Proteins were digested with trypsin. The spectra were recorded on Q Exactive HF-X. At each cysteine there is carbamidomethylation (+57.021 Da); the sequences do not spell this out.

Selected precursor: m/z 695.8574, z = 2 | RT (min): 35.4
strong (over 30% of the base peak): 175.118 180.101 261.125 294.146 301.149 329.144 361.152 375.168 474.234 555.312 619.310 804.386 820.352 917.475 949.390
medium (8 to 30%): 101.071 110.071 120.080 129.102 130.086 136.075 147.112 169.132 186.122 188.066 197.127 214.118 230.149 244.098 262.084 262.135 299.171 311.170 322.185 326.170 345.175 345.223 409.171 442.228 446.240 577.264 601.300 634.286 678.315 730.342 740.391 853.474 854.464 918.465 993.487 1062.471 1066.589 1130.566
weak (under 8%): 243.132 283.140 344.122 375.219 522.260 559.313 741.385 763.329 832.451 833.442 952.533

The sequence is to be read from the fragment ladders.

Precursor at m/z 695.8574 and 2+, hence neutral mass 1389.700 Da.

Starting from water plus a proton (19.018), the y series reads from the C-terminus:
y1 147.112: +128.094 = K
y2 294.146: +147.034 = M(+15.99)
y3 409.171: +115.025 = D
y4 522.260: +113.089 = L/I
y5 619.310: +97.050 = P
y7 804.386: +185.076 = a gap (could be A + N, or G + Q, in either order)
y8 917.475: +113.089 = L/I
y ion 1130.566: +213.091 = residues not identified by this step
Subtracting the last y ion from MH+: 260.14 = a gap (could be F + L/I, in either order)

From a start of one proton (1.007), the b ions read from the N-terminal end:
b2 261.125: +260.118 = a gap (could be L/I + M(+15.99), or P + Y, in either order)
b3 375.168: +114.043 = N
b4 474.234: +99.066 = V

From these steps alone: {260.118}NVL{185.076}PLDM(ox)K. I and L are not distinguished.

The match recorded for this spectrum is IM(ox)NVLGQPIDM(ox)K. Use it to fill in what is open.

IM(ox) weighs 260.119, for the gap of 260.118.
GQ weighs 185.080, for the gap of 185.076.
Calculated mass 1389.700 Da; observed 1389.700 Da.

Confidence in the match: 99%
Fragment annotation: y5 619.31; b2 261.13; b3 375.17; y5-CH4SO 555.31; y7 804.39; y2 294.15; y8 917.48; internal M(ox)NV 361.15; b4 474.23; a4 446.24; y8-CH4SO 853.47; y1 147.11; y7-CH4SO 740.39; y3 409.17; y1-H2O 129.10; y10-CH4SO 1066.59; y10 1130.57; internal PID 326.17; immonium Q 101.07; b3-CH4SO 311.17; y3-CH4SO 345.18; y2-CH4SO 230.15; b2-CH4SO 197.13; y1-NH3 130.09; y6-NH3 730.34; y5-H2O 601.30; internal LGQ 299.17; y4 522.26; internal GQP 283.14